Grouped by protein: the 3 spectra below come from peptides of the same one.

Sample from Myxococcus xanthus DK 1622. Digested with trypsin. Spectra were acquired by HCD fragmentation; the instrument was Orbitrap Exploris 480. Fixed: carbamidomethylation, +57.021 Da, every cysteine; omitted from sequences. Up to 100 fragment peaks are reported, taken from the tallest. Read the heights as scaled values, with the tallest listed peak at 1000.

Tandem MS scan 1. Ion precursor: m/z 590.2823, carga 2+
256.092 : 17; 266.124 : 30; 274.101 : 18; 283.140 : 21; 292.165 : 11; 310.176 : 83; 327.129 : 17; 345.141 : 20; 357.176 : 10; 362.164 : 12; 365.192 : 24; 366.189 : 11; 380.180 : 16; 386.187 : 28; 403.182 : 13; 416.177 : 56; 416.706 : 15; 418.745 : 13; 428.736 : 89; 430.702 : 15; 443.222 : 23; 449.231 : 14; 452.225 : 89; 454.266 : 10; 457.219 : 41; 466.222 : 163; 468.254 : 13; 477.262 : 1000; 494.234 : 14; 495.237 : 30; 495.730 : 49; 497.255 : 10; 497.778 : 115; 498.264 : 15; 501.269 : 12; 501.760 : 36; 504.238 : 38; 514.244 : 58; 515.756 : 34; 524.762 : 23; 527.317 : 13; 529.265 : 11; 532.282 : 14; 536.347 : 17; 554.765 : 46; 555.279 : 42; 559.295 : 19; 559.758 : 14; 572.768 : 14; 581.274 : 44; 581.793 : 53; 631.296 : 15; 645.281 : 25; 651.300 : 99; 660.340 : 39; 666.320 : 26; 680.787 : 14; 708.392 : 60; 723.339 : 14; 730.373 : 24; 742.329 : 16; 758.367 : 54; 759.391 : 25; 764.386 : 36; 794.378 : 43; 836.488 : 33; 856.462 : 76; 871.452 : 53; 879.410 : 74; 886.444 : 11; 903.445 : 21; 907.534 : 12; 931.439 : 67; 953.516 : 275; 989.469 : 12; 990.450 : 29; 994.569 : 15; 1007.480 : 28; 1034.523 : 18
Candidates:
1. ATQDIHGAHVM, 0.99
Fragment annotation:
b9^2+	466.222
y6	651.300
y8	879.410
b9	931.439
y5	514.244
b4	416.177
y9-NH3^2+	495.730
y10^2+	554.765
prec-H2O^2+	581.274
b8	794.378
y4	457.219
y9^2+	504.238
y7	764.386
b10^2+	515.756
y9-H2O^2+	495.237
internal HGA	266.124
y9-NH3	990.450
y9	1007.480
y3	386.187
b6	666.320
internal GAHV	365.192
b3-H2O	283.140
a9	903.445
internal TQD	345.141
internal TQD-H2O	327.129
b7	723.339
internal QDIH	494.234
internal HGAH	403.182
a5	501.269
y9-H2O	989.469
b5	529.265
internal QDI	357.176

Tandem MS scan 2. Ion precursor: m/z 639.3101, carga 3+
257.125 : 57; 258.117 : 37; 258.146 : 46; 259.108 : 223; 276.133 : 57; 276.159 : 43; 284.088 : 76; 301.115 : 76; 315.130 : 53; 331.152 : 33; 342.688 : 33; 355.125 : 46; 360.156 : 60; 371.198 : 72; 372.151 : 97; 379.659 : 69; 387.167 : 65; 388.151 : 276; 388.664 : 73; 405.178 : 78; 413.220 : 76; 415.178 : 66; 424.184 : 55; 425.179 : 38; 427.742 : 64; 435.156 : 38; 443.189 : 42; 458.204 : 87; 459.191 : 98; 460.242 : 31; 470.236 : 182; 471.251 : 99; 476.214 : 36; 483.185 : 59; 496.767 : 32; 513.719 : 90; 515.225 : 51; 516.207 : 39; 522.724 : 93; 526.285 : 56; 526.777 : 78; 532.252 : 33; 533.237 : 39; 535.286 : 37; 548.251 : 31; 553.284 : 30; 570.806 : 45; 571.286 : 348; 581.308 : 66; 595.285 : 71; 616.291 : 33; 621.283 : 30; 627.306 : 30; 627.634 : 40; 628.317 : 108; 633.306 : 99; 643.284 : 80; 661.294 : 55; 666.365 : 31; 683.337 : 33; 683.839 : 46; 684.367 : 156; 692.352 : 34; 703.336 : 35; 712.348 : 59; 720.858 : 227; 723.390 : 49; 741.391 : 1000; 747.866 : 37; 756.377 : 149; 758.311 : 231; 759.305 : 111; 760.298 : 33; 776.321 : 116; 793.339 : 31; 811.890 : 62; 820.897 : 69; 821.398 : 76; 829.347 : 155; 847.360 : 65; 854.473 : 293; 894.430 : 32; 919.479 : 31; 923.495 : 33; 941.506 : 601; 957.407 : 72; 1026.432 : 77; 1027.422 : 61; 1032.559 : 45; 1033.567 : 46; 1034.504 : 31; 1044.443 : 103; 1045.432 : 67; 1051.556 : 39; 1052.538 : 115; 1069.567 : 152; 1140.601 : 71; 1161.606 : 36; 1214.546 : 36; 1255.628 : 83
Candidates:
1. QFEAGQDAQSLGLTGHEK, 0.99
Fragment annotation:
y7	741.391
y9	941.506
y5	571.286
y8	854.473
b3-NH3	388.151
b7-H2O	758.311
y14^2+	720.858
b2-NH3	259.108
y4	470.236
y6	684.367
b8-H2O	829.347
y10	1069.567
y15^2+	756.377
b7	776.321
y10-NH3	1052.538
y12^2+	628.317
b10-H2O	1044.443
y9^2+	471.251
prec-H2O^3+	633.306
b4-NH3	459.191
internal AGQD	372.151
b4-H2O	458.204
y12	1255.628
b6-H2O	643.284
b3	405.178
y10-NH3^2+	526.777
b16^2+ 13C	821.398
y3	413.220
internal GQD	301.115
y7^2+	371.198
b9-H2O	957.407
y11	1140.601
b16^2+	820.897
b10-NH3	1045.432
b3-H2O	387.167
b8	847.360
y8^2+	427.742
b16-H2O^2+	811.890
y14-NH3^2+	712.348
internal AGQ	257.125
b2	276.133
y10-H2O^2+	526.285
b6	661.294
internal QDA	315.130
b5-H2O	515.225
y2-H2O	258.146
y13-NH3^2+	683.839
y11^2+	570.806
y2	276.159
internal QDAQ	443.189
b5	533.237
b5-NH3	516.207
y10-H2O	1051.556
internal TGHE	425.179
y15-NH3^2+	747.866
y10^2+	535.286
b12-H2O	1214.546
b4	476.214
y13^2+	692.352
y9-H2O	923.495
y13-H2O^2+	683.337
y6^2+	342.688
y17^2+	894.430
y6-H2O	666.365

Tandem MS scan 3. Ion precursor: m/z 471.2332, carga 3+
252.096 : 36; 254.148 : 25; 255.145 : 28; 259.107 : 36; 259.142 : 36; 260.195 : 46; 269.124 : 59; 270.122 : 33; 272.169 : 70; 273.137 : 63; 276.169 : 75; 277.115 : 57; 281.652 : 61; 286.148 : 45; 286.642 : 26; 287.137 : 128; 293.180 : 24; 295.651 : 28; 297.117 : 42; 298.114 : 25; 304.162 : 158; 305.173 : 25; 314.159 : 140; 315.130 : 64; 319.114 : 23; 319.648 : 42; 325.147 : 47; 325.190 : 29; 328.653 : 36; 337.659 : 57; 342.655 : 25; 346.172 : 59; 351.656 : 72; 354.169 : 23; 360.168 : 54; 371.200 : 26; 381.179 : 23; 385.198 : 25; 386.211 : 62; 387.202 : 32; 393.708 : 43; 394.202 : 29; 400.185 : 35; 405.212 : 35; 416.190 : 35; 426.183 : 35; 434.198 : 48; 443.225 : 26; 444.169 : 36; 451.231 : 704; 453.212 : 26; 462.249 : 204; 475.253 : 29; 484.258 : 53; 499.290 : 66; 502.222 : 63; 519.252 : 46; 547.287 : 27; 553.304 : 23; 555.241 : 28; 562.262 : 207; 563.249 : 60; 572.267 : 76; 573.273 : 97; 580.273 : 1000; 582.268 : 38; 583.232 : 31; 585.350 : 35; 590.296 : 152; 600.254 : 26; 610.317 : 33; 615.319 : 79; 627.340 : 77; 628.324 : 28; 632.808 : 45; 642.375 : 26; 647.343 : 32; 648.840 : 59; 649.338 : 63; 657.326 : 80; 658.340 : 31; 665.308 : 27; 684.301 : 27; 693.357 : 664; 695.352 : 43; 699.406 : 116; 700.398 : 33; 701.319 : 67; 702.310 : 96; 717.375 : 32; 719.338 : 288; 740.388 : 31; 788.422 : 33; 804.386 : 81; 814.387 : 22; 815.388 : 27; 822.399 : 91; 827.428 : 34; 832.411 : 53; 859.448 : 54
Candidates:
1. FKENAELEFER, 0.99
Fragment annotation:
y4	580.273
y3	451.231
y5	693.357
b6	719.338
y4-H2O	562.262
y2	304.162
b5	590.296
y2-NH3	287.137
b5-NH3	573.273
b6-NH3	702.310
y6	822.399
y6-H2O	804.386
b2	276.169
b6-NH3^2+	351.656
b6-H2O	701.319
internal ENA	315.130
b4-NH3	502.222
y4-NH3	563.249
b6^2+	360.168
b7	832.411
y3-NH3	434.198
b4	519.252
y2-H2O	286.148
y10^2+	632.808
internal ENA-H2O	297.117
internal ENAE	444.169
b2-NH3	259.142
b3	405.212
b3-H2O	387.202
b5^2+	295.651
b7-NH3	815.388
b5-H2O^2+	286.642
internal KENA	443.225

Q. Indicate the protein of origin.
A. Aconitate hydratase (acnA, Q1DCK3).

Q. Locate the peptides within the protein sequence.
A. FKENAELEFER (140-150), ATQDIHGAHVM (672-682), QFEAGQDAQSLGLTGHEK (832-849).

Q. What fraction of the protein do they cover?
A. They account for 40 of the protein's 909 residues (4%).